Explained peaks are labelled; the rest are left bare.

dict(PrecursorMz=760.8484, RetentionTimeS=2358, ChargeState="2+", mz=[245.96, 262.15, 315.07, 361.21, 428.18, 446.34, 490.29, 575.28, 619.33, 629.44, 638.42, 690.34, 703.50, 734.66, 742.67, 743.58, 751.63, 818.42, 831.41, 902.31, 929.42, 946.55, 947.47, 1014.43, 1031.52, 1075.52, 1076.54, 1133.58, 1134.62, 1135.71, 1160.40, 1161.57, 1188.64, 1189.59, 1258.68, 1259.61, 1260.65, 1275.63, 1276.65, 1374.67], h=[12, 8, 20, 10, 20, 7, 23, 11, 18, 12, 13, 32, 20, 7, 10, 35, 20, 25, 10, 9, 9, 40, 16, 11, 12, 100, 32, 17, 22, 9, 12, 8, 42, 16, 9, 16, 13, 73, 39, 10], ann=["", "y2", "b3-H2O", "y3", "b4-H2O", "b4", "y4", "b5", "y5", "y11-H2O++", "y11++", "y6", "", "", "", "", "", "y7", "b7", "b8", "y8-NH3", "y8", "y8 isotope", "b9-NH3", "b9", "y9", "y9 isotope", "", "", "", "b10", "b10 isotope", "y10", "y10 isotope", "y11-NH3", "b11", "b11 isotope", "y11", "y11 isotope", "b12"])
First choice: NMSIEQQAEEVDK
Confidence: confident
Elemental formula: C61H101N17O26S | Monoisotopic mass: 1519.6824 Da | Share of listed intensity explained: 82% | Bond coverage: 11 of 12 | Source protein: Inosine-5'-monophosphate dehydrogenase (guaB, A0A1M6F4A8) | Taxon: Butyrivibrio fibrisolvens | Order not shown by the fragments: N1-M2

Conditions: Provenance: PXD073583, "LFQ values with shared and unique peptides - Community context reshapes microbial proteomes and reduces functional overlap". Sample conditions: medium: YCFA medium. Proteins were digested with trypsin. Note that fragmentation was by CID. Fragments were measured at unit resolution, so match them within 0.5 m/z.